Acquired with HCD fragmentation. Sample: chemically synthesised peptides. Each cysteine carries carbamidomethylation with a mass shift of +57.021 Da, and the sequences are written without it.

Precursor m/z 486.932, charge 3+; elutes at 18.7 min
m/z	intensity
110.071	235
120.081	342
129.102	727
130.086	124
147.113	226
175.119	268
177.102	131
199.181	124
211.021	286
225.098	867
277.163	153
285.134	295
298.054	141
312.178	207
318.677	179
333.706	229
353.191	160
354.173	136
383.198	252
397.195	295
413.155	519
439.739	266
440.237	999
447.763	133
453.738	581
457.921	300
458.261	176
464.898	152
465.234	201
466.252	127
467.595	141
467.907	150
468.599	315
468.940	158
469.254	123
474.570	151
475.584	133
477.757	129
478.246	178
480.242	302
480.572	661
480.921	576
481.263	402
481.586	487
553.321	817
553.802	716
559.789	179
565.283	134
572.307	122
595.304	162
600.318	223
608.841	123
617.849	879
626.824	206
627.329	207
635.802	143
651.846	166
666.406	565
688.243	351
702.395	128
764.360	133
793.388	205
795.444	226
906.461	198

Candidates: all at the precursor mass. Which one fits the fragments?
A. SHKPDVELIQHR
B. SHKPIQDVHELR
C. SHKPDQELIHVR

The answer is A, SHKPDVELIQHR. The number of matched b and y ions is 18 for A, 6 for B and 8 for C.

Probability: 99%
What each peak is:
y1 175.119
y2 312.178
y3 440.237
y4 553.321
y4^2+ 277.163
y5 666.406
y5^2+ 333.706
y6 795.444
y7^2+ 447.763
y9^2+ 553.802
y10^2+ 617.849
y11^3+ 457.921
b2 225.098
b3 353.191
b3^2+ 177.102
b7 793.388
b7^2+ 397.195
b8 906.461
b8^2+ 453.738
y10-H2O^2+ 608.841
p-NH3^3+ 481.263
H immonium 110.071